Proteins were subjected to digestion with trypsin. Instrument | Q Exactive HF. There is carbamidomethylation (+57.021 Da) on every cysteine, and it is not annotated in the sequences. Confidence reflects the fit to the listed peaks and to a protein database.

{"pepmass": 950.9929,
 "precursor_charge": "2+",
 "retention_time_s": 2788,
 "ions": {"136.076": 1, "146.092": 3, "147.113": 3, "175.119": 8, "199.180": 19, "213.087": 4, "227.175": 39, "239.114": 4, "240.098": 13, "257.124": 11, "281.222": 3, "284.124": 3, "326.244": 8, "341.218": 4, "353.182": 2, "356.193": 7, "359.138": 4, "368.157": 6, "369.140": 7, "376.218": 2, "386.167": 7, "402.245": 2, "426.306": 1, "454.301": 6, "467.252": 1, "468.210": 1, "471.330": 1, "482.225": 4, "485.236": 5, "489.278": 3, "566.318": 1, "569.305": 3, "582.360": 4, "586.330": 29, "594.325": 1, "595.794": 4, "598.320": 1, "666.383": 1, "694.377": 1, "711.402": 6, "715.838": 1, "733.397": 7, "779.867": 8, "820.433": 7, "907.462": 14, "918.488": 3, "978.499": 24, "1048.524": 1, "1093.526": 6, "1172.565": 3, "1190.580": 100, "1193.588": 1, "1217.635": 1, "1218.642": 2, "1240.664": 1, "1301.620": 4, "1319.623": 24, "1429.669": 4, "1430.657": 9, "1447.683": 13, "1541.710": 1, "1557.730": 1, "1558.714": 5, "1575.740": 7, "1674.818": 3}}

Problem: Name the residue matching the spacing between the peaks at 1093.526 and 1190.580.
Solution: Here the gap is 97.054, a match for proline (P) with its residue mass of 97.053.

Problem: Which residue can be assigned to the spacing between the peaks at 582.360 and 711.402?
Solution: The two peaks differ by 129.042; this matches glutamate (E), residue mass 129.043.

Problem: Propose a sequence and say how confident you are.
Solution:
  LLVQQEPDASSFPSGGIR, probability 99%

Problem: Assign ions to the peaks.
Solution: y12 at 1190.580, b2 at 227.175, y6 at 586.330, y10 at 978.499, y13 at 1319.623, a2 at 199.180, y9 at 907.462, y14 at 1447.683, int. QQ at 257.124, y14-NH3 at 1430.657, b3 at 326.244, y1 at 175.119, y15-NH3^2+ at 779.867, int. VQQ at 356.193, int. QQE at 386.167, y8 at 820.433, y15 at 1575.740, y7 at 733.397, b6 at 711.402, b4 at 454.301, int. QQE-H2O at 368.157, y11 at 1093.526, y15-NH3 at 1558.714, int. VQQE at 485.236, y12^2+ at 595.794, y13-H2O at 1301.620, int. LVQ at 341.218, b5 at 582.360, y14-H2O at 1429.669, int. PD at 213.087, int. PDA at 284.124, y5 at 489.278, y12-H2O at 1172.565, y6-NH3 at 569.305, y16 at 1674.818, y4 at 402.245, b6-NH3 at 694.377, y15-H2O at 1557.730, a4 at 426.306

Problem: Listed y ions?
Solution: y1, y4, y5, y6, y7, y8, y9, y10, y11, y12, y13, y14, y15 and y16.

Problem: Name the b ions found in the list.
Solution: b2, b3, b4, b5 and b6.

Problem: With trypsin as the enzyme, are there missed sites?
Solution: None present.

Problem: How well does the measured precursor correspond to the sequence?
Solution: By calculation the m/z is 950.9918, which means an error of +1.2 ppm.